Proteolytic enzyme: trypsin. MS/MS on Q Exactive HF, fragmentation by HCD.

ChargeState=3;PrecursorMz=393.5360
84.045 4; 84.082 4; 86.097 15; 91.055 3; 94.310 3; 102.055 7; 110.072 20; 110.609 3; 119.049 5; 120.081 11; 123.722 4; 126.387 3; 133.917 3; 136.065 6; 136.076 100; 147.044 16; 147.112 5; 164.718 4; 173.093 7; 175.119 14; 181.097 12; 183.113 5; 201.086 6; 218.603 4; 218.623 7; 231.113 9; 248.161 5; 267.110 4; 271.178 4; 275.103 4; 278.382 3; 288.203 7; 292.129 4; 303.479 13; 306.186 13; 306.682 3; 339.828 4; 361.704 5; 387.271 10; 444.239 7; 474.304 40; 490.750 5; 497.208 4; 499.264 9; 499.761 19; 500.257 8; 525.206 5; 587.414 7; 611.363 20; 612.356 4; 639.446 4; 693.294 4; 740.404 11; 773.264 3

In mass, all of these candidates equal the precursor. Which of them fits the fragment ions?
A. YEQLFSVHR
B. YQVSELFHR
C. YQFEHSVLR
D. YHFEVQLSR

C. The counts of b and y ions that match are 1 for A, 3 for B, 9 for C and 1 for D.

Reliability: near certain
Fragment assignments: 136.076 (Y immonium); 474.304 (y4); 110.072 (H immonium); 611.363 (y5); 499.761 (y8-NH3++); 86.097 (L/I immonium); 175.119 (y1); 306.186 (y5++); 120.081 (F immonium); 740.404 (y6); 387.271 (y3); 499.264 (y8-H2O++); 102.055 (E immonium); 288.203 (y2); 444.239 (y7++); 361.704 (y6-H2O++); 271.178 (y2-NH3); 292.129 (b2); 267.110 (internal-EH); 84.045 (E-H2O immonium); 275.103 (b2-NH3)